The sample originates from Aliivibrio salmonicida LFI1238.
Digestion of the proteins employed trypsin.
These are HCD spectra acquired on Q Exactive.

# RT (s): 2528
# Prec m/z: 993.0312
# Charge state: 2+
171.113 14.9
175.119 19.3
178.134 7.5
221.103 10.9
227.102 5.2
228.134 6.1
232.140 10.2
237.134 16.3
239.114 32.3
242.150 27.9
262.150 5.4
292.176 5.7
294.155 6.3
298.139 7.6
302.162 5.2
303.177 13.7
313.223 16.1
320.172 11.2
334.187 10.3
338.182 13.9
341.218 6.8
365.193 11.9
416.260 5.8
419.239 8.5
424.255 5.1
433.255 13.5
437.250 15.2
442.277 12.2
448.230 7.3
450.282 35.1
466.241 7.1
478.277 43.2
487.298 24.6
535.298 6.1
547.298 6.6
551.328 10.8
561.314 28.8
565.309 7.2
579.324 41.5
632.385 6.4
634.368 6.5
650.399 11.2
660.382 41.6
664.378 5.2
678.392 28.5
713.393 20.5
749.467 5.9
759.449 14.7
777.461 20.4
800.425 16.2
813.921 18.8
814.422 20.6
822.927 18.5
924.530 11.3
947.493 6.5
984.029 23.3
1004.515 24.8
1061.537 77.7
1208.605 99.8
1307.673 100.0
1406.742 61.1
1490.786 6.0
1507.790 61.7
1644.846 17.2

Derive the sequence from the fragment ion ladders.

Precursor m/z 993.0312 at 2+ works out to 1984.048 Da neutral mass.

The y ions, taken from the C-terminus, build up from water plus a proton (19.018):
y1 175.119: +156.101 = R
y2 232.140: +57.021 = G
y3 303.177: +71.037 = A
y4 416.260: +113.083 = L/I
y5 487.298: +71.038 = A
y7 713.393: +226.095 = a gap that fits E + P (order open)
y8 800.425: +87.032 = S
y9 947.493: +147.068 = F
y10 1004.515: +57.022 = G
y11 1061.537: +57.022 = G
y12 1208.605: +147.068 = F
y13 1307.673: +99.068 = V
y14 1406.742: +99.069 = V
y15 1507.790: +101.048 = T
y16 1644.846: +137.056 = H
From: last y ion; to: whole peptide (MH+); difference: 340.21 = a gap, not read here

From the N-terminus, the b series, with one proton (1.007) as its origin:
b2 171.113: +170.106 = a gap that fits A + V, or G + L/I (order open)
b3 242.150: +71.037 = A
b4 341.218: +99.068 = V
b5 478.277: +137.059 = H
b6 579.324: +101.047 = T
b7 678.392: +99.068 = V
b8 777.461: +99.069 = V
b9 924.530: +147.069 = F

Reading, N- to C-terminus: <gap 170.106>AVHTVVFGGFS<gap 226.095>ALAGR (unresolved stretches are given as masses). Leu and Ile weigh the same, so both are written L.

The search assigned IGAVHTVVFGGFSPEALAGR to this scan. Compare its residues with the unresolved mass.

IG accounts for the 170.106 gap (calc. 170.106).
PE accounts for the 226.095 gap (calc. 226.095).
The whole peptide comes to 1984.053 Da, against 1984.048 measured.

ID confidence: confident
Fragment assignments: 175.119 y1 +R, 232.140 y2 +G, 303.177 y3 +A, 416.260 y4 +L, 487.298 y5 +A, 713.393 y7 +PE, 800.425 y8 +S, 947.493 y9 +F, 1004.515 y10 +G, 1061.537 y11 +G, 1208.605 y12 +F, 1307.673 y13 +V, 1406.742 y14 +V, 1507.790 y15 +T, 1644.846 y16 +H, 822.927 y16²⁺, 171.113 b2 +IG, 242.150 b3 +A, 341.218 b4 +V, 478.277 b5 +H, 579.324 b6 +T, 678.392 b7 +V, 777.461 b8 +V, 924.530 b9 +F, 813.921 y16-H2O²⁺, 561.314 b6-H2O, 660.382 b7-H2O, 759.449 b8-H2O, 313.223 a4, 450.282 a5, 551.328 a6, 650.399 a7, 749.467 a8, 984.029 precursor-H2O²⁺, 221.103 int. HT-H2O, 227.102 int. PE, 228.134 int. GAV, 237.134 int. VH, 239.114 int. HT, 298.139 int. PEA, 320.172 int. VHT-H2O, 338.182 int. VHT, 365.193 int. GAVH, 437.250 int. VHTV, 814.422 y16-H2O²⁺ iso1